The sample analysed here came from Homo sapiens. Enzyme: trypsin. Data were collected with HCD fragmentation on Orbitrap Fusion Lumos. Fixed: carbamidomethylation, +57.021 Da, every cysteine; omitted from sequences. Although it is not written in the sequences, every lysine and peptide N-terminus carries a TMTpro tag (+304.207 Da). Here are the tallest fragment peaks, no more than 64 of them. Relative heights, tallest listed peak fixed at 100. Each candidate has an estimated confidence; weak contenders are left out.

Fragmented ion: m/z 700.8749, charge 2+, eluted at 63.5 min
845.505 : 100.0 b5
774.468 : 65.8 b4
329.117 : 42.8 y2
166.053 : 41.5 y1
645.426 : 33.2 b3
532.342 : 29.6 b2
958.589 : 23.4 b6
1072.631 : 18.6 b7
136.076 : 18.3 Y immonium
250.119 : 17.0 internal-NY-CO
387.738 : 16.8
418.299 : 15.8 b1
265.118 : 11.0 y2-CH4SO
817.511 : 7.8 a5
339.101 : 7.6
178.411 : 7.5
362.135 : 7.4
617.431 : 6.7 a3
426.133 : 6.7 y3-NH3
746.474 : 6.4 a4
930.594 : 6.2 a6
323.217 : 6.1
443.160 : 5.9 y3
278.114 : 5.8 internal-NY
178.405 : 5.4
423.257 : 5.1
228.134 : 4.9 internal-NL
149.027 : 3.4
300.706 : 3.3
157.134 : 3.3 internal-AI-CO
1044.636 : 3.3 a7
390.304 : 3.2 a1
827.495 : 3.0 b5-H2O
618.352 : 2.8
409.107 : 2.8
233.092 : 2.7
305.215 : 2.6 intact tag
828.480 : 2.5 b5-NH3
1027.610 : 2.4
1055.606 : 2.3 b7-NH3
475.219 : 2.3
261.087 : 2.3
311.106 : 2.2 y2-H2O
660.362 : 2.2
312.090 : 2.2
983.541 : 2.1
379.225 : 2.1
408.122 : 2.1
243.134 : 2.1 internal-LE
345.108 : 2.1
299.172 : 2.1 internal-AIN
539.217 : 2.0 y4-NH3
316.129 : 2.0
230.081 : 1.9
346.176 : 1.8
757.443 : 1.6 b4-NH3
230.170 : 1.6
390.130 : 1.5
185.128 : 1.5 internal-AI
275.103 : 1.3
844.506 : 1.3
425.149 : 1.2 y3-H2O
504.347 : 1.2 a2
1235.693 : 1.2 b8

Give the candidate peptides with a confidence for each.
LNLEAINYM(ox)
Confidence in the match: very strong

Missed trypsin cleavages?
It has none.